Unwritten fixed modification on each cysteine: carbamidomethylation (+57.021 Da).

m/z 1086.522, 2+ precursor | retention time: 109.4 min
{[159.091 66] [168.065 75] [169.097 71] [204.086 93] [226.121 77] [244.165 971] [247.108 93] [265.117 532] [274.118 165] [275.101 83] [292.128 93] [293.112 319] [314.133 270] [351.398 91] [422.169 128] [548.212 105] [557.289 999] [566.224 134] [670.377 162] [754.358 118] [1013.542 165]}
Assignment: EYFGSFGEIETIELPTDPK
Estimated confidence: high, 90%
Chemical formula: C100H146N20O34; Theoretical neutral mass: 2171.0310 Da; Organism: Danio rerio; Neutral mass: 2171.029 Da; Order not fixed by the main ion series: E1-Y2, F3-E10, T11-E13, P15-D17, P18-K19
Labelled peaks: y5 (557.289), y2 (244.165), a2 (265.117), b2 (293.112), internal PTD (314.133), y9 (1013.542), internal FGS-H2O (274.118), y6 (670.377), b5-H2O (566.224), b3-H2O (422.169), internal FGS (292.128), b2-H2O (275.101)

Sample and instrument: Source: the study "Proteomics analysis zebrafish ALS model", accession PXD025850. The origin of the sample is Danio rerio. The sample: material: whole larvae; time: 6 days post fertilization. The protein sample was treated with trypsin for digestion. Source instrument: Q Exactive.